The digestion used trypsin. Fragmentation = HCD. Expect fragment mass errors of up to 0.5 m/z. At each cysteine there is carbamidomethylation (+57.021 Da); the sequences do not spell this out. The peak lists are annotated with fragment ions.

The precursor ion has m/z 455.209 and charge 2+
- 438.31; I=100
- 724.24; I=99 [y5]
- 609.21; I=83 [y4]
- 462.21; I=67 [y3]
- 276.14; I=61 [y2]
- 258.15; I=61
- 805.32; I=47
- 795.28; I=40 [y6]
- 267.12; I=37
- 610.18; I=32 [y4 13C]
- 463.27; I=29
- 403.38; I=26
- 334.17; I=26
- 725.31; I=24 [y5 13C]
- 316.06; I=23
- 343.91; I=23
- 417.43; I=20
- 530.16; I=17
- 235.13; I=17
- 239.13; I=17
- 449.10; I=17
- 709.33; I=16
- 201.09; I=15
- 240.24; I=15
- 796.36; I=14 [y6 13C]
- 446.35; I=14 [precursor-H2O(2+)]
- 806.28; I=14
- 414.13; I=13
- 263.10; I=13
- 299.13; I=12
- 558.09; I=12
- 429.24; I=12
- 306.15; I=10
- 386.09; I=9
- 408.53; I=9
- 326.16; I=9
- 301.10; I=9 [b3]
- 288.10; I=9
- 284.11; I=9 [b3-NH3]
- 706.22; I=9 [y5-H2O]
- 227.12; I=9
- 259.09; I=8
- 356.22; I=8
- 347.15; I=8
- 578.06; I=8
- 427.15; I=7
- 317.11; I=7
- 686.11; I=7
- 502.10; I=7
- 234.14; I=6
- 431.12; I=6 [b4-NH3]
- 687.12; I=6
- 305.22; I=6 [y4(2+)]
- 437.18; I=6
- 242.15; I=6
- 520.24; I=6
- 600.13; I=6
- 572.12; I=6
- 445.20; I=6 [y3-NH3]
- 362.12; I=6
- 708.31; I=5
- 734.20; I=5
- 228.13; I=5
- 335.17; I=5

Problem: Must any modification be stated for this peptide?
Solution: No reportable modification.

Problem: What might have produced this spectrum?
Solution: NADFWEK
Est. probability: 98%
Alternatives: none found